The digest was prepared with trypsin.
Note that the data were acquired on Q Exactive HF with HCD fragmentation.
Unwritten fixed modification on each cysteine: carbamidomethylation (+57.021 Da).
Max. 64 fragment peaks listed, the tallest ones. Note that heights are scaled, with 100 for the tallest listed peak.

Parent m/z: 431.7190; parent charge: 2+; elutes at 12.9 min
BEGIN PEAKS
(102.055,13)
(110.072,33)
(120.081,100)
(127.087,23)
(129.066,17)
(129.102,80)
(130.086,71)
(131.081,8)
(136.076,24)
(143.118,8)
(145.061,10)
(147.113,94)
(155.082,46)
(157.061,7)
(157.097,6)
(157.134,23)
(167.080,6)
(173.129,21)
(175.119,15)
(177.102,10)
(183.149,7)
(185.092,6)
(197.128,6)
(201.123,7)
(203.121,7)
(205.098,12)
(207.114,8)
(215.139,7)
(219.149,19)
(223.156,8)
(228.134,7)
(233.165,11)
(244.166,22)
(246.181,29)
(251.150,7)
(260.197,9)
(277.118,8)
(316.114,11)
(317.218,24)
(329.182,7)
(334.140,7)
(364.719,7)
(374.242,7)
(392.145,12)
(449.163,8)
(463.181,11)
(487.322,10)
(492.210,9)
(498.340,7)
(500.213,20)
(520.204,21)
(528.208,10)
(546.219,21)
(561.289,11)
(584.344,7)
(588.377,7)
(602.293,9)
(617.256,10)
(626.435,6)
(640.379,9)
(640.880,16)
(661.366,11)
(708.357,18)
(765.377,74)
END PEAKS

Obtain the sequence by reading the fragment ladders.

For precursor m/z 431.7190 and charge 2+: neutral mass 861.423 Da.

y ladder as read from the C-terminus, with water plus a proton (19.018) as the base:
y1 147.113: +128.095 = K
y2 246.181: +99.068 = V
y3 317.218: +71.037 = A
y5 561.289: +244.071 = a gap consistent with D + E, or M(+15.99) + P
y6 708.357: +147.068 = F
y7 765.377: +57.020 = G
Gap from the last y ion to MH+: 97.05 = P

b series read N-terminus first; origin at a proton (1.007):
b2 155.082: +154.075 = a gap consistent with G + P
b? 546.219: +391.137 = an unassigned stretch
b? 617.256: +71.037 = A
End of the b ladder to MH+ - H2O: 227.16 = a gap consistent with K + V

These singly charged ions give only part of the sequence: PGF{244.071}AVK.

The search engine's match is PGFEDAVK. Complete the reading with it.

244.071: ED, 244.070 by calculation
Peptide mass: 861.423 Da (calculated).

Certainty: 0.99
Ions assigned:
imm E: 102.055
imm F: 120.081
a2: 127.087
y1-H2O: 129.102
y1-NH3: 130.086
y1: 147.113
b2: 155.082
int. GF-CO: 177.102
int. GF: 205.098
y2: 246.181
int. FE: 277.118
int. EDA: 316.114
y3: 317.218
int. GFE: 334.140
int. FED: 392.145
int. FEDA: 463.181
b5-H2O: 528.208
b5: 546.219
y5: 561.289
b6: 617.256
y6: 708.357
y7: 765.377